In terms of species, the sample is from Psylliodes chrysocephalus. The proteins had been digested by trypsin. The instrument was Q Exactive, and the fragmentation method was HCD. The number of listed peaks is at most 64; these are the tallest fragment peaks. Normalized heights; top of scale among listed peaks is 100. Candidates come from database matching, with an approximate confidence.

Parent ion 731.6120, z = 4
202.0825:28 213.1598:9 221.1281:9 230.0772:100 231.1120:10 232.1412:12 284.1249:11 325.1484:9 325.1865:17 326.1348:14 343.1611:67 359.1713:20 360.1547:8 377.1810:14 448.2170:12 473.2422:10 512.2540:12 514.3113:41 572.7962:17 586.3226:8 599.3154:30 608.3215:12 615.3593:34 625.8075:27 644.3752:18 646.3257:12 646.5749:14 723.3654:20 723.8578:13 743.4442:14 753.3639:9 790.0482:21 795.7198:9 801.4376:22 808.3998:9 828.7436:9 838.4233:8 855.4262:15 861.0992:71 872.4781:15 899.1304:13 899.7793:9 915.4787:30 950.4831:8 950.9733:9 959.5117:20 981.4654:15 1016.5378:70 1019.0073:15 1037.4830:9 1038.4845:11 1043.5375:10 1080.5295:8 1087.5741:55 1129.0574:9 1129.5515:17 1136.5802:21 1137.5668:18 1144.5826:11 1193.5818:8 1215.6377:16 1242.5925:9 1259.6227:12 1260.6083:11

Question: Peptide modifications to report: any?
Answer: No modification to report.

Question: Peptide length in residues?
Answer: 25 residues long.

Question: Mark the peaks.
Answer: y4 = 514.3113, y5 +T = 615.3593, y6 +W = 801.4376, y7 +N = 915.4787, y8 +Q = 1043.5375, y9 +T = 1144.5826, y9++ = 572.7962, y10 +D = 1259.6227, y13++ +GLW = 808.3998, y16++ +GVQ = 950.4831, y17++ +H = 1019.0073, y19++ +GY = 1129.0574, y20+++ +Q = 795.7198, y21+++ +V = 828.7436, y22+++ +P = 861.0992, b2 +ND = 230.0772, b3 +L = 343.1611, b3-H2O = 325.1484, b3-NH3 = 326.1348, a2 = 202.0825, PVQ internal = 325.1865, VQGY internal = 448.2170, y19++ isotope = 1129.5515

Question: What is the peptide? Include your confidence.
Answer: NDLPVQGYHGVQGLWDTQNWTPNKR, probability 99%

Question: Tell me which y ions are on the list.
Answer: y4, y5, y6, y7, y8, y9, y10, y13, y16, y17, y19, y20, y21 and y22.